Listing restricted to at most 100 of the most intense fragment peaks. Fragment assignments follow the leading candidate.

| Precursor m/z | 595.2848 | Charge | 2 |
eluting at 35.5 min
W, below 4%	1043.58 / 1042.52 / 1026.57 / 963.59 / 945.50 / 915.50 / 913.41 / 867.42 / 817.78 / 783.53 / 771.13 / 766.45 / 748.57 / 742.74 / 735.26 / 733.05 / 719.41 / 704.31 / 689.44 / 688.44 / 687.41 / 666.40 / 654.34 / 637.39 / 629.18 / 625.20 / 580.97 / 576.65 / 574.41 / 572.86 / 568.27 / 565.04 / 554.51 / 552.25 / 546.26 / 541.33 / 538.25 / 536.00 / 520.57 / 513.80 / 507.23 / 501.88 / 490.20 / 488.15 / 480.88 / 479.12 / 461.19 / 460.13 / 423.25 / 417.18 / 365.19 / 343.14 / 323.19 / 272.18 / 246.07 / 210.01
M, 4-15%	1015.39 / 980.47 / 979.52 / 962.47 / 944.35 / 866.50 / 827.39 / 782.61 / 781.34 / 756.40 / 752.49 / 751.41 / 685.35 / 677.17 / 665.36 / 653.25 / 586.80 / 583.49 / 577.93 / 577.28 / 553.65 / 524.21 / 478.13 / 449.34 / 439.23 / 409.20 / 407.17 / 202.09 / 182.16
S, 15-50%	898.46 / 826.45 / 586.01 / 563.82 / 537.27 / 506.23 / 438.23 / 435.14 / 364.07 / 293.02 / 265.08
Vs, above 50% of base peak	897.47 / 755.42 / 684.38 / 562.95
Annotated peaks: [(246.07, "y(2)"), (409.20, "y(3)"), (537.27, "y(4)"), (684.38, "y(5)"), (755.42, "y(6)"), (826.45, "y(7)"), (897.47, "y(8)"), (1026.57, "y(9)"), (293.02, "b(2)"), (364.07, "b(3)"), (435.14, "b(4)"), (506.23, "b(5)"), (653.25, "b(6)"), (781.34, "b(7)"), (944.35, "b(8)"), (1015.39, "b(9)"), (417.18, "b(4)-18"), (488.15, "b(5)-18"), (265.08, "a(2)"), (407.17, "a(4)"), (365.19, "b(3) isotope"), (507.23, "b(5) isotope"), (538.25, "y(4) isotope"), (654.34, "b(6) isotope"), (685.35, "y(5) isotope"), (756.40, "y(6) isotope"), (827.39, "y(7) isotope"), (898.46, "y(8) isotope"), (945.50, "b(8) isotope")]
Candidate sequences:
1. YEAAAFQYAR 0.99
Modified residues: none | Elemental formula: C55H76N14O16 | Calculated mass: 1188.5564 Da | Precursor mass error: -1.1 ppm | Explained intensity: 54% | Backbone bonds with an ion: 9 of 9 | Stretches of unproven order: none

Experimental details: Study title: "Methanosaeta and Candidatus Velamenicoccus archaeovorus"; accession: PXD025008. Sample details: run type: fraction series; organism: Methanosaeta and Candidatus Velamenicoccus archaeovorus (enrichment culture); material: cells; medium: methanogenic medium with limonene as carbon source; fraction: gel slice 01. The digesting enzyme was trypsin. Setup: LTQ Orbitrap Velos, CID. Expect fragment mass errors of up to 0.5 m/z.